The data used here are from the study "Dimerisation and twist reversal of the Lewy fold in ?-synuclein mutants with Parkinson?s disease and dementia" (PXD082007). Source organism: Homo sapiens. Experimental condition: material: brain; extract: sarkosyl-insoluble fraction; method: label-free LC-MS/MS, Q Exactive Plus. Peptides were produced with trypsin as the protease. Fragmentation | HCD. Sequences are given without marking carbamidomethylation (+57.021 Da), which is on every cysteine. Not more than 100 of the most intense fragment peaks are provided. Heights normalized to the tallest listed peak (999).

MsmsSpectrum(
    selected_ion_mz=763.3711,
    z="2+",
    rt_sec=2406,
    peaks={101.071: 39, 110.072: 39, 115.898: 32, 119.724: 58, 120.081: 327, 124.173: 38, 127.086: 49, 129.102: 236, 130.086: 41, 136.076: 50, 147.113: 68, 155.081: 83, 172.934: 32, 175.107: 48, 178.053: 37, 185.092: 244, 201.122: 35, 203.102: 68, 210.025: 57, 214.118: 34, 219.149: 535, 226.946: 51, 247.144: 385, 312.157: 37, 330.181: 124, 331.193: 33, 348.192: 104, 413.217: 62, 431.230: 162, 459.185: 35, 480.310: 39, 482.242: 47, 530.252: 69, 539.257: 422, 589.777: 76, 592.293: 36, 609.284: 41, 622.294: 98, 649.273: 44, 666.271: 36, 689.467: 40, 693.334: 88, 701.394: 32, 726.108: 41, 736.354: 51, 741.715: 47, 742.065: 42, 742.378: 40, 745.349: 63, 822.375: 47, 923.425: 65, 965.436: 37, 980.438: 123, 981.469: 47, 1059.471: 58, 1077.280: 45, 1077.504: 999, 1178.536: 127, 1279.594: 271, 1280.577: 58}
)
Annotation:
mz,ion
101.07,Q immonium
120.08,F immonium
127.09,int. PG-CO
129.10,y1-H2O
130.09,y1-NH3
147.11,y1
155.08,int. PG
175.11,int. TT-CO
185.09,int. TT-H2O
201.12,int. VT
203.10,int. TT
219.15,a2
247.14,b2
330.18,b3-H2O
348.19,b3
431.23,b4-H2O
530.25,y10-H2O++
539.26,y10++
589.78,y11++
592.29,y5
693.33,y6
822.38,y7
923.43,y8
980.44,y9
1059.47,y10-H2O
1077.50,y10
1178.54,y11
1279.59,y12
Proposed peptides:
1) FVTTPGTETSETQK | confident
PTMs: none; Cleavages seen: 9 of 13; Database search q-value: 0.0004; From protein: Ankyrin-2 (ANK2, Q01484); Observed mass: 1524.728 Da; Termini: one end was not made by the enzyme; Residues whose order the peaks leave open: F1-V2, S10-Q13